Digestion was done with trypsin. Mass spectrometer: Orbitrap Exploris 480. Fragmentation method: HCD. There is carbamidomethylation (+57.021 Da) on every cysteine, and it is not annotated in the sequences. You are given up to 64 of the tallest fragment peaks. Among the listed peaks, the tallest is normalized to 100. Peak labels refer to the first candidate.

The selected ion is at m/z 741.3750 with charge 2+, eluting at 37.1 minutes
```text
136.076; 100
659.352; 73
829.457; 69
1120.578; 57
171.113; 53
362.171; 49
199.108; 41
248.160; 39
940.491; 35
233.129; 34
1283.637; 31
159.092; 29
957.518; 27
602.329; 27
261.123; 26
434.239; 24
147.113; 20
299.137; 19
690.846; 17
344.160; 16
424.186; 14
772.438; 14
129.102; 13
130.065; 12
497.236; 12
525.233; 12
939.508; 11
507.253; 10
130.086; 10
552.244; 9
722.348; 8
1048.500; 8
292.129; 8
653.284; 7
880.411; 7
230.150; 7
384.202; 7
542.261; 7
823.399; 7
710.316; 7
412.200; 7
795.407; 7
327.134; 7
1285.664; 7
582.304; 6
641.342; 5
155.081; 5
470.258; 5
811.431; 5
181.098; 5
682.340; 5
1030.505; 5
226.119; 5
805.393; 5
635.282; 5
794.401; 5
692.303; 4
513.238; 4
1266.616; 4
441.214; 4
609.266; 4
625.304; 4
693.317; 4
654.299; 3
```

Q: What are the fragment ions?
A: 129.102 [y(1)-18]; 130.086 [y(1)-17]; 136.076 [imm. Y]; 147.113 [y(1)]; 155.081 [int GP]; 159.092 [imm. W]; 171.113 [a(2)]; 181.098 [b(2)-18]; 199.108 [b(2)]; 226.119 [int GPA]; 230.150 [y(2)-18]; 233.129 [int PY-28]; 248.160 [y(2)]; 261.123 [int PY]; 292.129 [int YQ]; 299.137 [int YY-28]; 327.134 [int YY]; 344.160 [b(3)-18]; 362.171 [b(3)]; 412.200 [int GPAW]; 424.186 [int PYY]; 434.239 [y(3)]; 470.258 [y(9)-18^2]; 497.236 [a(4)]; 525.233 [b(4)]; 552.244 [int PYYQ]; 602.329 [y(5)]; 609.266 [int PYYQG]; 635.282 [b(5)-18]; 641.342 [y(6)-18]; 653.284 [b(5)]; 659.352 [y(6)]; 682.340 [y(12)-17^2]; 690.846 [y(12)^2]; 692.303 [b(6)-18]; 710.316 [b(6)]; 722.348 [int PYYQGI]; 772.438 [y(7)]; 795.407 [a(7)]; 805.393 [b(7)-18]; 823.399 [b(7)]; 829.457 [y(8)]; 880.411 [b(8)]; 939.508 [y(9)-18]; 940.491 [y(9)-17]; 957.518 [y(9)]; 1030.505 [b(10)-18]; 1048.500 [b(10)]; 1120.578 [y(10)]; 1266.616 [y(11)-17]; 1283.637 [y(11)]

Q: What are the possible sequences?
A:
1. TPYYQGIGPAWTK - 99%

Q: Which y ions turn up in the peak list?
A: y1, y2, y3, y5, y6, y7, y8, y9, y10, y11 and y12.

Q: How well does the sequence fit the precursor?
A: theoretical_mz=741.3748; error=+0.3 ppm.